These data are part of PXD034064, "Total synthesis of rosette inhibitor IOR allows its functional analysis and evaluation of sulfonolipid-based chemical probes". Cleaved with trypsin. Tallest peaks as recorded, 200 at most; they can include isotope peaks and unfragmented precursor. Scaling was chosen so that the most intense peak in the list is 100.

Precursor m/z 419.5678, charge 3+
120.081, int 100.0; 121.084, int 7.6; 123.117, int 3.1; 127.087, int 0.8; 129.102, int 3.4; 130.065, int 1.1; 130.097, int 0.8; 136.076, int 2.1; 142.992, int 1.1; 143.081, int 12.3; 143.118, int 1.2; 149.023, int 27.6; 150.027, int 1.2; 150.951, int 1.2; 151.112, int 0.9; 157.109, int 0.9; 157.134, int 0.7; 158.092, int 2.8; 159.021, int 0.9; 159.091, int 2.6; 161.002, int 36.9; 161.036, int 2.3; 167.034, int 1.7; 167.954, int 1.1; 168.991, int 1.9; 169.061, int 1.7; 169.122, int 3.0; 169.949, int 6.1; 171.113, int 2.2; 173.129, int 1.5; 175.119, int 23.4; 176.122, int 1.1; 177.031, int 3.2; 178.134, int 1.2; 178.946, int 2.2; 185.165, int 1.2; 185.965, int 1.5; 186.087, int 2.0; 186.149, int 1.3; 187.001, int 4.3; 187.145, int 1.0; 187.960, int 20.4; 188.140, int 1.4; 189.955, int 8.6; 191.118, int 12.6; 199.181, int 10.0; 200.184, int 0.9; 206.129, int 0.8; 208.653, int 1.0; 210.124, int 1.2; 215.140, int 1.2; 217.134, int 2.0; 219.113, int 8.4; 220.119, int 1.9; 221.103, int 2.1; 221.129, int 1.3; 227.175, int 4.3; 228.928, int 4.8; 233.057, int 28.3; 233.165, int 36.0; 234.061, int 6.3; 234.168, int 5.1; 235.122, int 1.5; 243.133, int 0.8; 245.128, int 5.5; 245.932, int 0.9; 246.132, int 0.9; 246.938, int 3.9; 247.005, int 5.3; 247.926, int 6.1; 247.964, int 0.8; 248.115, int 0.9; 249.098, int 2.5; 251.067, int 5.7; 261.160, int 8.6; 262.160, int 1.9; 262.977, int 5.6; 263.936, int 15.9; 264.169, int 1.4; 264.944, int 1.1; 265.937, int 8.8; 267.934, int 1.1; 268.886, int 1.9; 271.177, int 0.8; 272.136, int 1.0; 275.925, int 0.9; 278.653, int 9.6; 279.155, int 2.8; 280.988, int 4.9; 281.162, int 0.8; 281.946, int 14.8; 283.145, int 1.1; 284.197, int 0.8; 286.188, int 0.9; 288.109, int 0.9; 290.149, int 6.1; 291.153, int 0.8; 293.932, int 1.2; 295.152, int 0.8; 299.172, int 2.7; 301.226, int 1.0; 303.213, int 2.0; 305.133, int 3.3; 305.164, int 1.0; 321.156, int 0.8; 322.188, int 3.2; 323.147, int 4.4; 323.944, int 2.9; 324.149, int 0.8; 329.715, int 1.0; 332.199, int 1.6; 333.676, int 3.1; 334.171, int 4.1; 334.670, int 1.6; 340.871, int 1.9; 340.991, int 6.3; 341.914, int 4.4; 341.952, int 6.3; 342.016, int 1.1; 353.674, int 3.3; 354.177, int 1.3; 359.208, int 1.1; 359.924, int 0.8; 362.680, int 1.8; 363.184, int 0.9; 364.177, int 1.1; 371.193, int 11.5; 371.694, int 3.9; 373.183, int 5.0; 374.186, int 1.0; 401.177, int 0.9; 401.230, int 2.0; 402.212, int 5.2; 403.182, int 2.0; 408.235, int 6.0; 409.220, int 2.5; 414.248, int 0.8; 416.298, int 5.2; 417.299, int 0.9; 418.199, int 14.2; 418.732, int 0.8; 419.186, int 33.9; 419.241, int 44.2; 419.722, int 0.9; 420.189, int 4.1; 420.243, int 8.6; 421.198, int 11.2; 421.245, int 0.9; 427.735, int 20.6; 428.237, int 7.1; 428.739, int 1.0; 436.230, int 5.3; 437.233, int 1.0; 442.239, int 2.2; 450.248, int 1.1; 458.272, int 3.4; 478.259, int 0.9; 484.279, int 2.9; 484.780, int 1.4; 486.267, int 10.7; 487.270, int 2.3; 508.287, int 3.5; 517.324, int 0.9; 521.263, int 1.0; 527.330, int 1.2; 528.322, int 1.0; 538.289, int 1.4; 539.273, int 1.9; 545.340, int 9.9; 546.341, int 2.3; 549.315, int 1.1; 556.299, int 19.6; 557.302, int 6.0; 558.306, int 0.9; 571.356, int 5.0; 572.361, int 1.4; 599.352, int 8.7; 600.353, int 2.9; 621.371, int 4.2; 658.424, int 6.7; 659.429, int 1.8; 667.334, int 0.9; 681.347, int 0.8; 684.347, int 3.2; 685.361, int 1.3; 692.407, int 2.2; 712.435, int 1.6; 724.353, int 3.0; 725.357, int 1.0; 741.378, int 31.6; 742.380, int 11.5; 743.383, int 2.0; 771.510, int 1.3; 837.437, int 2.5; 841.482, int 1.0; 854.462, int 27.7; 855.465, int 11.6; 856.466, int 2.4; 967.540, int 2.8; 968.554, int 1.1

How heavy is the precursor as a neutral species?
The value is 1255.682 Da, the product of (m/z − 1.00728) and 3.

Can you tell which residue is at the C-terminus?
Arginine, R.

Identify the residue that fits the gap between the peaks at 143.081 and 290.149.
The observed gap, 147.068, agrees with the residue mass of phenylalanine (F), 147.068.

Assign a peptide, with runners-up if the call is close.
{"AAFILGQHPFR": 0.99}

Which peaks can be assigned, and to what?
120.081  immonium F
121.084  immonium F+i
143.081  b2
157.109  y1-H2O
158.092  y1-NH3
175.119  y1
176.122  y1+i
210.124  y3^2
272.136  b3-H2O
278.653  y4^2
279.155  y4^2+i
284.197  int(ILG)
290.149  b3
291.153  b3+i
299.172  int(LGQ)
305.164  y2-NH3
322.188  y2
323.147  int(GQH)
324.149  int(GQH)+i
332.199  int(AFI)
334.171  y5-NH3^2
334.670  y5-NH3^2+i
362.680  y6-NH3^2
363.184  y6-NH3^2+i
371.193  y6^2
371.694  y6^2+i
401.230  y3-H2O
402.212  y3-NH3
427.735  y7^2
428.237  y7^2+i
428.739  y7^2+2i
436.230  int(LGQH)
437.233  int(LGQH)+i
484.279  y8^2
484.780  y8^2+i
538.289  y4-H2O
539.273  y4-NH3
556.299  y4
557.302  y4+i
558.306  y4+2i
667.334  y5-NH3
724.353  y6-NH3
725.357  y6-NH3+i
741.378  y6
742.380  y6+i
743.383  y6+2i
837.437  y7-NH3
854.462  y7
855.465  y7+i
856.466  y7+2i
967.540  y8

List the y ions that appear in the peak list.
y1, y2, y3, y4, y6, y7 and y8.

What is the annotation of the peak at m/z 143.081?
It is b2 at m/z 143.081: the first 2 residues (AA), charge 1+.

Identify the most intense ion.
You are looking at immonium F at m/z 120.081, which corresponds to the immonium ion of phenylalanine.

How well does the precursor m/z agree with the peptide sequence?
Calculated m/z 419.5681 implies an error of -0.8 ppm.